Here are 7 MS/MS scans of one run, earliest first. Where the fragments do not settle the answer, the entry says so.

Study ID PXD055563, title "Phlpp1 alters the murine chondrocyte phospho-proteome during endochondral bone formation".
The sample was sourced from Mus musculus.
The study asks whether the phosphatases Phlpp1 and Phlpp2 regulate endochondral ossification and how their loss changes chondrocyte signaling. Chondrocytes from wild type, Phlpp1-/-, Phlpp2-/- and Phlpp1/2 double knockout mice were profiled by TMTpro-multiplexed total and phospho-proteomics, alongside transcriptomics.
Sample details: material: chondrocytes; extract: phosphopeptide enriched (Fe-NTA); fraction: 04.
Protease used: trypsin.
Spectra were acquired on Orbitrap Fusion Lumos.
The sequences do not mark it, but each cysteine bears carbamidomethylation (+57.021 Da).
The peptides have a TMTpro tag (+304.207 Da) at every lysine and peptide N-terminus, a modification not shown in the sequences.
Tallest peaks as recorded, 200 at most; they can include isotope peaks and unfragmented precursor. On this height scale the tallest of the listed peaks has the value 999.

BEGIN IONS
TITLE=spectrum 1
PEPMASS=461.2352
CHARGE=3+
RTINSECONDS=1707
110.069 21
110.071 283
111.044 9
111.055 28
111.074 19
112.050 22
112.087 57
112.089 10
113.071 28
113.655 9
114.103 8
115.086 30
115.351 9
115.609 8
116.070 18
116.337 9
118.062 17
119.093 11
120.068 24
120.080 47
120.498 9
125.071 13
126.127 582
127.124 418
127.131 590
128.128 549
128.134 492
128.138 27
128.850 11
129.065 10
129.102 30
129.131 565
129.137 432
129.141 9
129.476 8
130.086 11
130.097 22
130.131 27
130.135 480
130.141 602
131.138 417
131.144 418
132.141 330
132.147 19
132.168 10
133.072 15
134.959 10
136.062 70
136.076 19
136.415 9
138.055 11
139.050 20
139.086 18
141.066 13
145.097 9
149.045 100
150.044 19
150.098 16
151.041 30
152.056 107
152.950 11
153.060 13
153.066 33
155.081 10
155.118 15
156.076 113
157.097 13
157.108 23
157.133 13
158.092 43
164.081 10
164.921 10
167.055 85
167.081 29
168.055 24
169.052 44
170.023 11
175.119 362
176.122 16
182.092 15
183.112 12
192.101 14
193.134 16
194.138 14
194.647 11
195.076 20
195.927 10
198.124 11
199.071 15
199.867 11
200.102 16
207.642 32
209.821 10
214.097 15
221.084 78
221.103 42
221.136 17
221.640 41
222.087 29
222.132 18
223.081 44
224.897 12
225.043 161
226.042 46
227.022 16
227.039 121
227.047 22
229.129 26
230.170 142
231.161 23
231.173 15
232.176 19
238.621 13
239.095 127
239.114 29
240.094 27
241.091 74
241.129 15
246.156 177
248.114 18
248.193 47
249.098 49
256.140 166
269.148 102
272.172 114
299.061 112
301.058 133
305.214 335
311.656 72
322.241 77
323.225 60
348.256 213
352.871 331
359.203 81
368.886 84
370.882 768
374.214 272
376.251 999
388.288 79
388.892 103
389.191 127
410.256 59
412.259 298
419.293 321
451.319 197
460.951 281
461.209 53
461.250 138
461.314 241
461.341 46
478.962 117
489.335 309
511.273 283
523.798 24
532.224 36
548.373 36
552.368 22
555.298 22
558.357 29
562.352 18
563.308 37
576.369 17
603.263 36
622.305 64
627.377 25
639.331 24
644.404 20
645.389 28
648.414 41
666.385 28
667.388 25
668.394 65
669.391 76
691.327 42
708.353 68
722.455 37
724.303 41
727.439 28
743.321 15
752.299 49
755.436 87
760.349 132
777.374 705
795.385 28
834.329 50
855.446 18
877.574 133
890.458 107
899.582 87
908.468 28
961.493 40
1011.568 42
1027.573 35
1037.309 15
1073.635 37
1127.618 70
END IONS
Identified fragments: y1 +R at 175.12 | y2 +A at 246.16 | y3 +Q at 374.21 | y4 +H at 511.27 | y4 2+ at 256.14 | y5 +Q at 639.33 | b1 +A at 376.25 | b2 +L at 489.34 | b3 +S at 576.37 | y1-H2O at 157.11 | y1-NH3 at 158.09 | y2-NH3 at 229.13 | y5-NH3 at 622.31 | y5-NH3 2+ at 311.66 | y6-H3PO4 at 708.35 | y7-H3PO4 at 795.39 | y8-H3PO4 at 908.47 | b3-H2O at 558.36 | b4-H3PO4 at 645.39 | a1 at 348.26 | a3 at 548.37 | H immonium at 110.07 | R-NH3 immonium at 112.09 | whole tag at 305.21 | tag reporter at 126.13 | tag reporter at 127.12 | tag reporter at 127.13 | tag reporter at 128.13 | tag reporter at 128.13 | tag reporter at 128.14 | tag reporter at 129.13 | tag reporter at 129.14 | tag reporter at 129.14 | tag reporter at 130.13 | tag reporter at 130.14 | tag reporter at 130.14 | tag reporter at 131.14 | tag reporter at 131.14 | tag reporter at 132.14 | tag reporter at 132.15 | H immonium 13C at 111.07 | y1 13C at 176.12
ID: ALSS(+79.97)QHQAR
Certainty: 85%
Other possibilities: ALS(+79.97)SQHQAR (confidence 15%)
The site of the modification is ambiguous.
Precursor error: +0.1 ppm; Intensity explained: 53%; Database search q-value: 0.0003; From protein: Endoplasmic reticulum chaperone BiP (Hspa5, P20029); Position in protein: 299-307

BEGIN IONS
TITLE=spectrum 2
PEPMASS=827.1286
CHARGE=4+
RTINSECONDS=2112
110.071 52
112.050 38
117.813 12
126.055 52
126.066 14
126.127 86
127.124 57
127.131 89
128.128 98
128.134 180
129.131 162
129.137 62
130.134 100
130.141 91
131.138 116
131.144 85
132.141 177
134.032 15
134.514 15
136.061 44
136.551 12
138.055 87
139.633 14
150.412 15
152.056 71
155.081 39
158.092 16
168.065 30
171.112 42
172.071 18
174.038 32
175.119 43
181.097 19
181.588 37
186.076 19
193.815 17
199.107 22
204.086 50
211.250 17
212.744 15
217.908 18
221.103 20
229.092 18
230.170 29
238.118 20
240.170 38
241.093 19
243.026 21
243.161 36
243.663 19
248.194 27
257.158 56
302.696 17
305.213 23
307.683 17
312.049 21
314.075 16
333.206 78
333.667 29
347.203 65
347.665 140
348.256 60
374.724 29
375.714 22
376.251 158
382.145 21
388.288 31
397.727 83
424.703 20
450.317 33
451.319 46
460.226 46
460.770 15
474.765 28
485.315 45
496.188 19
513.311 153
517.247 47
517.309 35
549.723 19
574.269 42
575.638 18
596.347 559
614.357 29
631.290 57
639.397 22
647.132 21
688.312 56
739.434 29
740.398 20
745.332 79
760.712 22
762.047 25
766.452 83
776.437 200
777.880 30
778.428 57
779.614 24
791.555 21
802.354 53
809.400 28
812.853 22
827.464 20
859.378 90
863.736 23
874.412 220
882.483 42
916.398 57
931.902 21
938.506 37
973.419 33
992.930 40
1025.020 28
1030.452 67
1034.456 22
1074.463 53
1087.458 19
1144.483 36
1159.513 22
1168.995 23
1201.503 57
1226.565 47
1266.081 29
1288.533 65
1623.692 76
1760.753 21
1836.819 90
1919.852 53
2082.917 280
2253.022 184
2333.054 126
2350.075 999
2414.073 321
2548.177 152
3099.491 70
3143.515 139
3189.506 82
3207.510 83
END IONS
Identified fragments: y1 +R at 175.12 | y6 at 460.23 | y7 +G at 517.25 | y8 +G at 574.27 | y9 +G at 631.29 | y10 +G at 688.31 | y11 +G at 745.33 | y12 +G at 802.35 | y13 +G at 859.38 | y14 +G at 916.40 | y15 +G at 973.42 | y17 +GG at 1087.46 | y18 +G at 1144.48 | y19 +G at 1201.50 | y20 +S at 1288.53 | y23 +PTH at 1623.69 | y25 +GR at 1836.82 | y30 at 2414.07 | b1 +A at 376.25 | b2 +H at 513.31 | b2 2+ at 257.16 | b3 2+ +T(+79.97) at 347.67 | y1-NH3 at 158.09 | y26-CH4SO at 1919.85 | y27-CH4SO at 2082.92 | y29-CH4SO at 2253.02 | y30-CH4SO at 2350.08 | y32-CH4SO at 2548.18 | b3-H3PO4 at 596.35 | b4-H3PO4 2+ at 347.20 | b5-H2O at 874.41 | b5-H3PO4 2+ at 397.73 | b7-H3PO4 2+ at 474.77 | a1 at 348.26 | a2 at 485.32 | internal PG at 155.08 | internal GI at 171.11 | internal GGG at 172.07 | internal PT-H2O at 181.10 | internal PT at 199.11 | internal GGGG at 229.09 | H immonium at 110.07 | whole tag at 305.21 | tag reporter at 126.13 | tag reporter at 127.12 | tag reporter at 127.13 | tag reporter at 128.13 | tag reporter at 128.13 | tag reporter at 129.13 | tag reporter at 129.14 | tag reporter at 130.13 | tag reporter at 130.14 | tag reporter at 131.14 | tag reporter at 131.14 | tag reporter at 132.14
ID: AHT(+79.97)PTPGIYM(+15.99)GRPTHSGGGGGGGGGGGGGGGGGGR
Certainty: 90%
Other possibilities: AHTPT(+79.97)PGIYM(+15.99)GRPTHSGGGGGGGGGGGGGGGGGGR (confidence 5%)
The site of the modification is ambiguous.
Precursor error: -0.4 ppm; Intensity explained: 67%; From protein: Transformer-2 protein homolog alpha (Tra2a, E9QP00); Position in protein: 198-232

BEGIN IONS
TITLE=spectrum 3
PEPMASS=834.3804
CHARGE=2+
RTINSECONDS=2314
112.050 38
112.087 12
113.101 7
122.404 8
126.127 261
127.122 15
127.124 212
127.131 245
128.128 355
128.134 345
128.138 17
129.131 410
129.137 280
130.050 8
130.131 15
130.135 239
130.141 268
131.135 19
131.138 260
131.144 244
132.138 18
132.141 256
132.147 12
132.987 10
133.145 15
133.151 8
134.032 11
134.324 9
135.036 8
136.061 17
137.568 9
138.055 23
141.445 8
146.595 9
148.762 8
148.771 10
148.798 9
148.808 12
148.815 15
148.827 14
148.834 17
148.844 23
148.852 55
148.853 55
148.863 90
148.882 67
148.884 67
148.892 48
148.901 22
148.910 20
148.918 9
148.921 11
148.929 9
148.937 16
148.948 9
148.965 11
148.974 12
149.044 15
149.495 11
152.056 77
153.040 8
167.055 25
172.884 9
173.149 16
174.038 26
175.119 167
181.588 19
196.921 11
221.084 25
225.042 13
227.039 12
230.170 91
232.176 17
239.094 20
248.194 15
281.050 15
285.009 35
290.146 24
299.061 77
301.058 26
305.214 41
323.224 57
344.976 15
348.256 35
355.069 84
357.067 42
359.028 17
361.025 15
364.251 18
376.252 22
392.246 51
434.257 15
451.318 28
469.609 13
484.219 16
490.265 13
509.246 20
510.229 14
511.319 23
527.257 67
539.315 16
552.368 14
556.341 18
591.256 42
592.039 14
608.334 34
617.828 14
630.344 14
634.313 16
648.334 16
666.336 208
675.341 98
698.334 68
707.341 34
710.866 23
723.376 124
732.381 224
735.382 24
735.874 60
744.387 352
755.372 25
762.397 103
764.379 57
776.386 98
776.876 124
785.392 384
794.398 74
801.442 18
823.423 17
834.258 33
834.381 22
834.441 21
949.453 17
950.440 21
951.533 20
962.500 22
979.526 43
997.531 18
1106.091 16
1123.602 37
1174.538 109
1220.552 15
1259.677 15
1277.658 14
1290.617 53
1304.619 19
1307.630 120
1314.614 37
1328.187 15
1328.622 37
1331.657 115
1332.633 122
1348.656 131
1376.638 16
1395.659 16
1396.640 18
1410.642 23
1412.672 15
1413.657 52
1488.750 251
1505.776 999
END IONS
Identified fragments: y1 +R at 175.12 | y2 +D at 290.15 | y5 +PGM(+15.99) at 591.26 | b1 +S at 392.25 | b2 +F at 539.32 | y5-CH4SO at 527.26 | b3-H3PO4 at 608.33 | b5-H3PO4 at 823.42 | b6-H3PO4 at 979.53 | b6-H3PO4 2+ at 490.27 | b9-CH4SO at 1314.61 | b10-H3PO4 at 1395.66 | b10-H3PO4 2+ at 698.33 | a1 at 364.25 | a2 at 511.32 | precursor-H3PO4 2+ at 785.39 | precursor 2+ at 834.38 | R-NH3 immonium at 112.09 | whole tag at 305.21 | tag reporter at 126.13 | tag reporter at 127.12 | tag reporter at 127.12 | tag reporter at 127.13 | tag reporter at 128.13 | tag reporter at 128.13 | tag reporter at 128.14 | tag reporter at 129.13 | tag reporter at 129.14 | tag reporter at 130.13 | tag reporter at 130.14 | tag reporter at 130.14 | tag reporter at 131.14 | tag reporter at 131.14 | tag reporter at 131.14 | tag reporter at 132.14 | tag reporter at 132.14 | tag reporter at 132.15 | tag reporter at 133.15 | tag reporter at 133.15
ID: SFS(+79.97)SQRPGM(+15.99)DR
Certainty: 55%
Other possibilities: SFSS(+79.97)QRPGM(+15.99)DR (confidence 45%)
The site of the modification is ambiguous.
From protein: Protein PRRC2A (Prrc2a, Q7TSC1); Position in protein: 1380-1390

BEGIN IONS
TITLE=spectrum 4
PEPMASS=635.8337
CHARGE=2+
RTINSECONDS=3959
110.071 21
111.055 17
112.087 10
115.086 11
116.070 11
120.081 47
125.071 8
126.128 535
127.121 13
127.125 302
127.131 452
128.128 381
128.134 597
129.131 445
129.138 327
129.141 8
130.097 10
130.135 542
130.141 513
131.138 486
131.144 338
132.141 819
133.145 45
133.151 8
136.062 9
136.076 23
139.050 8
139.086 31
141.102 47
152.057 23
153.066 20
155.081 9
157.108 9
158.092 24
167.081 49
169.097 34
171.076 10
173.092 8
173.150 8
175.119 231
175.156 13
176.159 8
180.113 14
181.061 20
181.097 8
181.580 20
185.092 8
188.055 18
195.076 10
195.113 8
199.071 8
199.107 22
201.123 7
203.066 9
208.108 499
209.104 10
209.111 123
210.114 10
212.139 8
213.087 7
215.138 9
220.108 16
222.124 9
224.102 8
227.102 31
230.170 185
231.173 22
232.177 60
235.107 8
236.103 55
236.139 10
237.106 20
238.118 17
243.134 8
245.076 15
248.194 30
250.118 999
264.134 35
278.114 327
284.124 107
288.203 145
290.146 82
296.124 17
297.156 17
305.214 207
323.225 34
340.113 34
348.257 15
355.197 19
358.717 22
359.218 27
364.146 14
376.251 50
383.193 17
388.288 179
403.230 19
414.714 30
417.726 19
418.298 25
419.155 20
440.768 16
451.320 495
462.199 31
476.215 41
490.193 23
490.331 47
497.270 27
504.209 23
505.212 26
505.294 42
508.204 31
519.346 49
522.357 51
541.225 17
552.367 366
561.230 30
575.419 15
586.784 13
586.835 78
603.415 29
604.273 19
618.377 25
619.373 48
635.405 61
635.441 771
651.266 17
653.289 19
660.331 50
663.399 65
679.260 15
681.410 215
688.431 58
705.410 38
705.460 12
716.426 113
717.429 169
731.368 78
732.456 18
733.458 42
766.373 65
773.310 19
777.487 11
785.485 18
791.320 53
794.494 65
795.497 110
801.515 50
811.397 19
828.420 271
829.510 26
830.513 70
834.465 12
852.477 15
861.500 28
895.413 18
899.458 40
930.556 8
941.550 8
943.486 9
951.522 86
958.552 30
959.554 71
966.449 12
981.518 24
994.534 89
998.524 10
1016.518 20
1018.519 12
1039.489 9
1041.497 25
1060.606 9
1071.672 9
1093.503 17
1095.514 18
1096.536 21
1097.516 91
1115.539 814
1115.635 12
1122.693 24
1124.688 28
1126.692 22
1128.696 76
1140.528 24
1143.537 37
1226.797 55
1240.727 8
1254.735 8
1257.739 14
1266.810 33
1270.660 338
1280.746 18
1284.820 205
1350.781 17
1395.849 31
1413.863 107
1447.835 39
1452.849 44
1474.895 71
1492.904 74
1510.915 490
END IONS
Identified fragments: y1 +R at 175.12 | y2 +D at 290.15 | y5 +SFE at 653.29 | y6 +I at 766.37 | y7 +E at 895.41 | b1 +A at 376.25 | b2 +E at 505.29 | b3 +I at 618.38 | b4 +S at 705.41 | b5 +F at 852.48 | b6 +E at 981.52 | y1-H2O at 157.11 | y1-NH3 at 158.09 | b5-H2O at 834.47 | a1 at 348.26 | precursor at 1270.66 | R-NH3 immonium at 112.09 | F immonium at 120.08 | whole tag at 305.21 | tag reporter at 126.13 | tag reporter at 127.12 | tag reporter at 127.13 | tag reporter at 127.13 | tag reporter at 128.13 | tag reporter at 128.13 | tag reporter at 129.13 | tag reporter at 129.14 | tag reporter at 129.14 | tag reporter at 130.14 | tag reporter at 130.14 | tag reporter at 131.14 | tag reporter at 131.14 | tag reporter at 132.14 | tag reporter at 133.15 | tag reporter at 133.15
ID: AEISFEDR
Certainty: 90%
Other possibilities: none close
Precursor error: +0.2 ppm; Intensity explained: 40%; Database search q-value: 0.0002; From protein: Filamin-A (Flna, Q8BTM8); Position in protein: 2281-2288

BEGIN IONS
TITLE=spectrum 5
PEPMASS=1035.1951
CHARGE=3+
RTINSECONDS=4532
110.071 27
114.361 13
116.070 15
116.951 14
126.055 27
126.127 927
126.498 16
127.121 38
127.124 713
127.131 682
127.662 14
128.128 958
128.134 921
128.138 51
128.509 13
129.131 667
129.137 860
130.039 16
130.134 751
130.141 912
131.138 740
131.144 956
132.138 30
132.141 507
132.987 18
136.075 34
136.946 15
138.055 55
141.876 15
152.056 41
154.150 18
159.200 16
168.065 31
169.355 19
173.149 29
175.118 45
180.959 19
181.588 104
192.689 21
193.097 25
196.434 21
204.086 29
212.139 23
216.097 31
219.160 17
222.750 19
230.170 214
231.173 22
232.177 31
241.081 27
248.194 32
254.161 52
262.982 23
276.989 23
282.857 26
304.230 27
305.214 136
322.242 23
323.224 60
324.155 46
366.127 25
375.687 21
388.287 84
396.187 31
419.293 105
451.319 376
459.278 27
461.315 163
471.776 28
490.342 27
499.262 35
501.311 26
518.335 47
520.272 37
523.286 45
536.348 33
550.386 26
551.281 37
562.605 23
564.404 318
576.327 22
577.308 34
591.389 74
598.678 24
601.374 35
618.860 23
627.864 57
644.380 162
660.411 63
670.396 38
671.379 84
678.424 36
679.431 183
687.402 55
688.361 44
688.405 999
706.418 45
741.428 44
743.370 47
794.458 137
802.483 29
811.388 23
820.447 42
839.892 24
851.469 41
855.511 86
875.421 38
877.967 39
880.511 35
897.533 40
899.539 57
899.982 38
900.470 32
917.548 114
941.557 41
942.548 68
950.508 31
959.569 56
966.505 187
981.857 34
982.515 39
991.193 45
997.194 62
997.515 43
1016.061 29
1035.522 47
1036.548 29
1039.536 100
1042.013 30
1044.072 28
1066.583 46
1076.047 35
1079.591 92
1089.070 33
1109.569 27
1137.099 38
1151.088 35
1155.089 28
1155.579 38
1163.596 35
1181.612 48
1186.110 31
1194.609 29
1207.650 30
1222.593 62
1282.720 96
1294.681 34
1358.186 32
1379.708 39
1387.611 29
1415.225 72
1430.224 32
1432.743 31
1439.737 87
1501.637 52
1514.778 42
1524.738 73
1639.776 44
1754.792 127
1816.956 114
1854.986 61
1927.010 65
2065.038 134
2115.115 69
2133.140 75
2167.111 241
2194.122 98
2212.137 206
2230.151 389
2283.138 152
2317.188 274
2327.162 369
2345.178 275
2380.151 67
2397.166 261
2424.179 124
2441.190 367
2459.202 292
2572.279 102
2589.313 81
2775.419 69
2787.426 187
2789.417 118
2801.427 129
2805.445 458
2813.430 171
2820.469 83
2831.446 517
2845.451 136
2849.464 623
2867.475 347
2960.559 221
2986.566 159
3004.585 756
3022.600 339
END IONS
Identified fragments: y1 +K at 451.32 | y2 +L at 564.40 | y3 +D at 679.43 | y4 +D at 794.46 | y6 +GD at 966.51 | y7 +L at 1079.59 | y8 +Q at 1207.65 | b1 +R at 461.32 | b2 +G at 518.34 | b4 +TS at 706.42 | b6 +PR at 959.57 | b9 +PPE at 1282.72 | y10-H3PO4 at 1439.74 | y19-H2O at 2380.15 | b2-NH3 at 501.31 | b3-H2O at 601.37 | b4-H2O at 688.41 | b6-H2O at 941.56 | b6-NH3 at 942.55 | b6-NH3 2+ at 471.78 | b15-H3PO4 2+ at 899.98 | b16-H3PO4 at 1927.01 | b19-H3PO4 at 2212.14 | b20-H3PO4 at 2327.16 | a2 at 490.34 | a3 at 591.39 | a4 at 678.42 | internal PPE at 324.16 | internal PPEGGL at 551.28 | internal PRPPE at 577.31 | Y immonium at 136.08 | whole tag at 305.21 | tag reporter at 126.13 | tag reporter at 127.12 | tag reporter at 127.12 | tag reporter at 127.13 | tag reporter at 128.13 | tag reporter at 128.13 | tag reporter at 128.14 | tag reporter at 129.13 | tag reporter at 129.14 | tag reporter at 130.13 | tag reporter at 130.14 | tag reporter at 131.14 | tag reporter at 131.14 | tag reporter at 132.14 | tag reporter at 132.14
ID: RGTSPRPPEGGLGYS(+79.97)QLGDDDLK
Certainty: 98%
Other possibilities: none close
Precursor error: +0.1 ppm; Intensity explained: 53%; From protein: Cyclin-dependent kinase 11B (Cdk11b, P24788); Position in protein: 738-760

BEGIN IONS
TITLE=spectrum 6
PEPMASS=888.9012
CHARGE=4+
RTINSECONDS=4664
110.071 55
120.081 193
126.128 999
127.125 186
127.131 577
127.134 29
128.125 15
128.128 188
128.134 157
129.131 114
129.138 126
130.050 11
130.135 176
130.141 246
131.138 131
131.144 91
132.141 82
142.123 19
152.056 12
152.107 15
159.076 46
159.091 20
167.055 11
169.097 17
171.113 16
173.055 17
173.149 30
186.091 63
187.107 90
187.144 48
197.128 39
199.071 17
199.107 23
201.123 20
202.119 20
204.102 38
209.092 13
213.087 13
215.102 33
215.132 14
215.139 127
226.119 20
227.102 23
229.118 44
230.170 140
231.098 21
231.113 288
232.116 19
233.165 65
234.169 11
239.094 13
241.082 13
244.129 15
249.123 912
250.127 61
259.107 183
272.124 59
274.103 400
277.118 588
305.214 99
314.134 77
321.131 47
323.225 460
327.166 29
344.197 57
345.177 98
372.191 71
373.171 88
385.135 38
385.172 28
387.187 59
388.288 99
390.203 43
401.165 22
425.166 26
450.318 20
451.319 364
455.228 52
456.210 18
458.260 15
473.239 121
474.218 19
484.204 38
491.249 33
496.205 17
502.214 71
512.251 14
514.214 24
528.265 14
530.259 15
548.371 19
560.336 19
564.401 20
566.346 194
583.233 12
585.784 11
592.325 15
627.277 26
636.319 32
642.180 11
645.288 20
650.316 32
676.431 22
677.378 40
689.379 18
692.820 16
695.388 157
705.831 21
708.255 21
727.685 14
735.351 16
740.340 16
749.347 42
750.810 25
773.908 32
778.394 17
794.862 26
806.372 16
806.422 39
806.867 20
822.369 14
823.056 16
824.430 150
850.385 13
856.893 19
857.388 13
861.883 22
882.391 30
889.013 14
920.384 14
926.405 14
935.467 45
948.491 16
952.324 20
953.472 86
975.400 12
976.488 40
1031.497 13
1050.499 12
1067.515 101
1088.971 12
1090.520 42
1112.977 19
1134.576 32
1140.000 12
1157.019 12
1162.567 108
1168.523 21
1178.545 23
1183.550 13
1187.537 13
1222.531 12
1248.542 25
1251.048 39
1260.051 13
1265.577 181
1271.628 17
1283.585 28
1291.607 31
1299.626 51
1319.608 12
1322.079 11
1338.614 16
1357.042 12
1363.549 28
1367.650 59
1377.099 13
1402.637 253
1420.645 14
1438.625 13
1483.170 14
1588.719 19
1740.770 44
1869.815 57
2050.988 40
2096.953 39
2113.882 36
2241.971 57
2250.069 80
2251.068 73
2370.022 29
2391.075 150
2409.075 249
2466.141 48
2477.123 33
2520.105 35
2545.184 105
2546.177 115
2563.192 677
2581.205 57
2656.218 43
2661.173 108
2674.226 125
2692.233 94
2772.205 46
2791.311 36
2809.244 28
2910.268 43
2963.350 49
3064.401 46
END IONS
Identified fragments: y1 +K at 451.32 | y2 +D at 566.35 | y3 +E at 695.39 | y4 +E at 824.43 | y5 +E at 953.47 | y6 +N at 1067.52 | y8 +S(+79.97)E at 1363.55 | y9 2+ +H at 750.81 | y3-H2O at 677.38 | y4-H2O at 806.42 | y5-H2O at 935.47 | y6-NH3 at 1050.50 | y7-H2O at 1178.55 | y8-H3PO4 at 1265.58 | y9-H3PO4 at 1402.64 | y10-H3PO4 at 1588.72 | y10-H3PO4 2+ at 794.86 | H immonium at 110.07 | F immonium at 120.08 | W immonium at 159.09 | whole tag at 305.21 | tag reporter at 126.13 | tag reporter at 127.13 | tag reporter at 127.13 | tag reporter at 127.13 | tag reporter at 128.13 | tag reporter at 128.13 | tag reporter at 128.13 | tag reporter at 129.13 | tag reporter at 129.14 | tag reporter at 130.14 | tag reporter at 130.14 | tag reporter at 131.14 | tag reporter at 131.14 | tag reporter at 132.14
ID: EFITGDVEPTDAESAWHS(+79.97)ENEEEDK
Certainty: 90%
Other possibilities: none close
Precursor error: +0.2 ppm; Intensity explained: 36%; From protein: Nucleosome assembly protein 1-like 4 (Nap1l4, Q78ZA7); Position in protein: 108-132

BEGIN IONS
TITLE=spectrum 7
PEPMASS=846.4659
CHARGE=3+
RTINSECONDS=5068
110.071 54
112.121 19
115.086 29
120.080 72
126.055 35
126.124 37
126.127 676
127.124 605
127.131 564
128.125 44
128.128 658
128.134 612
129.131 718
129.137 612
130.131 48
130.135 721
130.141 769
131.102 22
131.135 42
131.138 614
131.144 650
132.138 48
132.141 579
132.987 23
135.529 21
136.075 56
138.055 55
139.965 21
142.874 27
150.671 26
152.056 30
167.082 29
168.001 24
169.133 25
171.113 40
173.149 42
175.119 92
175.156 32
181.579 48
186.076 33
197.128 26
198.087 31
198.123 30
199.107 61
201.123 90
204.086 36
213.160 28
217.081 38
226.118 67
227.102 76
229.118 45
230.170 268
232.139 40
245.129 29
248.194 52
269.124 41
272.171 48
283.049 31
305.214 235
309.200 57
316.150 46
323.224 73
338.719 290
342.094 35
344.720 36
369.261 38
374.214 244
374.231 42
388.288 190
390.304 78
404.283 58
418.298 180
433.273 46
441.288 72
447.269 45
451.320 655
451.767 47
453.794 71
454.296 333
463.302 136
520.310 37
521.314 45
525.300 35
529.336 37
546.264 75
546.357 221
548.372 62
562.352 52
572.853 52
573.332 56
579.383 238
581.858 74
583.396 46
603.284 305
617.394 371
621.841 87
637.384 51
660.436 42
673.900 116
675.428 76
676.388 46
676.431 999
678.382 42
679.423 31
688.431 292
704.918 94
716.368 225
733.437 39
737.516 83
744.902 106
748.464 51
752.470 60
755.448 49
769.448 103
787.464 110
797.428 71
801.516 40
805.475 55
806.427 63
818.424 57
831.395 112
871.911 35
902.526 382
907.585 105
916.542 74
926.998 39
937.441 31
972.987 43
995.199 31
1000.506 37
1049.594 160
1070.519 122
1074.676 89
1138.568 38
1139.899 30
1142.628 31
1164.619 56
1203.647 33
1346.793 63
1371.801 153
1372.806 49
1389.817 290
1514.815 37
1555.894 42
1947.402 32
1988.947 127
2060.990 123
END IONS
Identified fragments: y1 +K at 451.32 | y2 +Q at 579.38 | y3 +P at 676.43 | y3 2+ at 338.72 | y4 +E at 805.48 | y5 +P at 902.53 | y5 2+ at 451.77 | y6 +F at 1049.59 | y6 2+ at 525.30 | y7 +D at 1164.62 | b1 +K at 737.52 | b1 2+ at 369.26 | b8 2+ at 744.90 | y2-NH3 at 562.35 | y4-H2O at 787.46 | y11-H2O at 1514.82 | b3-H3PO4 at 907.59 | b3-H3PO4 2+ at 454.30 | b6-H3PO4 2+ at 581.86 | b6-H2O 2+ at 621.84 | b7-H2O 2+ at 678.38 | b9-H3PO4 2+ at 769.45 | internal SLD at 316.15 | F immonium at 120.08 | whole tag at 305.21 | tag reporter at 126.12 | tag reporter at 126.13 | tag reporter at 127.12 | tag reporter at 127.13 | tag reporter at 128.13 | tag reporter at 128.13 | tag reporter at 128.13 | tag reporter at 129.13 | tag reporter at 129.14 | tag reporter at 130.13 | tag reporter at 130.14 | tag reporter at 130.14 | tag reporter at 131.14 | tag reporter at 131.14 | tag reporter at 131.14 | tag reporter at 132.14 | tag reporter at 132.14
ID: KTS(+79.97)PASLDFPEPQK
Certainty: 65%
Other possibilities: KTSPAS(+79.97)LDFPEPQK (confidence 35%)
The site of the modification is ambiguous.
From protein: Chromosome alignment-maintaining phosphoprotein 1 (Champ1, Q8K327); Position in protein: 446-459